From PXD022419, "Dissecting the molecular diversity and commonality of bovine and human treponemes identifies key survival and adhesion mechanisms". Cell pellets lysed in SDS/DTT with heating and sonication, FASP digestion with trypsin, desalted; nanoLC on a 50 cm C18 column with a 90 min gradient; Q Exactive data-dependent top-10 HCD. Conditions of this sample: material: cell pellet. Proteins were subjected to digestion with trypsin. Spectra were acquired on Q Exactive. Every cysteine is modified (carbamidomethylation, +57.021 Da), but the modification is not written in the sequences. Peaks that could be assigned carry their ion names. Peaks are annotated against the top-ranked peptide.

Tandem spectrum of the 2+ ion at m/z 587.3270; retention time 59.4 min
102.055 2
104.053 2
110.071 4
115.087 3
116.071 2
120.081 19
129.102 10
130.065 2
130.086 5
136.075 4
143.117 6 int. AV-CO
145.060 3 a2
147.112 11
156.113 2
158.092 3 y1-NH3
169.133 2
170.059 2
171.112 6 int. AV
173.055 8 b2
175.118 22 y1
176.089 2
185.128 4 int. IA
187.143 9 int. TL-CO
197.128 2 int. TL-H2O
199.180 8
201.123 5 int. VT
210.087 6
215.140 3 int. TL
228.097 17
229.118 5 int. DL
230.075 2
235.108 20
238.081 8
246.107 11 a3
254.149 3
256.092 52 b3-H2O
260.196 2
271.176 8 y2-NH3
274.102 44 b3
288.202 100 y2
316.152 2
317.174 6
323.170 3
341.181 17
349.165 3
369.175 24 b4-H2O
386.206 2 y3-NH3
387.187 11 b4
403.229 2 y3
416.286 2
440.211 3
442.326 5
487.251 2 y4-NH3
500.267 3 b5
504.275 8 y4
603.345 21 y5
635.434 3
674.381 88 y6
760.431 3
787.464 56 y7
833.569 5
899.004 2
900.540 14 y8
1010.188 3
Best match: DGTLIAVTDLR
Confidence: 99%
Alternatives: none close
Mass error: -0.6 ppm
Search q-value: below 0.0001
Protein match: exo-alpha-sialidase (HMPREF9195_01908, A0AA87TG14)
Observed mass: 1172.639 Da
Residues whose order the peaks leave open: D1-G2